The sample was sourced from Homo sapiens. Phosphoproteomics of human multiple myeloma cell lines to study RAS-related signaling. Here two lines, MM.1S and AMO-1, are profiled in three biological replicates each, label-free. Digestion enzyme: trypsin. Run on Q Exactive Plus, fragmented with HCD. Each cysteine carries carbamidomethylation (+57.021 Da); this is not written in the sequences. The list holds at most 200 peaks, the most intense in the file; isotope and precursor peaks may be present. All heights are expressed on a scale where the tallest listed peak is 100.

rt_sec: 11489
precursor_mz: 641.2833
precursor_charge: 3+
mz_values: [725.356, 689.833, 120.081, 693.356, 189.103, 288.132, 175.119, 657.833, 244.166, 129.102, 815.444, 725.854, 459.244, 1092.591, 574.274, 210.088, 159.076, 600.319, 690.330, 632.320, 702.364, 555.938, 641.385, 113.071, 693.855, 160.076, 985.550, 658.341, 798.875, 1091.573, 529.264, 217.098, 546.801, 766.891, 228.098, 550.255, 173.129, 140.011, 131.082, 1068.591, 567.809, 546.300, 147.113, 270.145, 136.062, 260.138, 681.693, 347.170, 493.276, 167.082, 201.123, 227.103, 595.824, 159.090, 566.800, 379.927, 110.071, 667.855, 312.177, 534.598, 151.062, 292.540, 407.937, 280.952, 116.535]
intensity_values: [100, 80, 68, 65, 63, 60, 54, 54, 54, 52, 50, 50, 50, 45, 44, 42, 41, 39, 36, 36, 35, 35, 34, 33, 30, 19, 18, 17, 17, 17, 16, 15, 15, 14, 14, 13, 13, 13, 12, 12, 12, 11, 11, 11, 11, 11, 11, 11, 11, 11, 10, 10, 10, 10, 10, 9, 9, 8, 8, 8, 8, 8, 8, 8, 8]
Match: ASS[+79.9663]FADMM[+15.9949]GILKDFHR [moderate, 75%]; or ASS[+79.9663]FADM[+15.9949]MGILKDFHR [very weak, 15%]; or AS[+79.9663]SFADMM[+15.9949]GILKDFHR [very weak, 10%]
The fragments leave the site open.
Protein's organism: Homo sapiens
Precursor neutral mass: 1920.828 Da
Fragment annotation (top candidate):
725.356 → y12²⁺
689.833 → y11²⁺
120.081 → imm F
693.356 → y12-CH4SO²⁺
175.119 → y1
657.833 → y11-CH4SO²⁺
815.444 → y6
725.854 → y12²⁺ isotope
459.244 → y3
574.274 → y4
159.076 → b2
600.319 → y10-CH4SO²⁺
690.330 → y11²⁺ isotope
632.320 → y10²⁺
702.364 → y5
693.855 → y12-CH4SO²⁺ isotope
985.550 → y8
798.875 → y13²⁺
766.891 → y13-CH4SO²⁺
228.098 → b3-H3PO4
131.082 → a2
1068.591 → y9-CH4SO
493.276 → y8²⁺
566.800 → y9²⁺
110.071 → imm H
312.177 → y2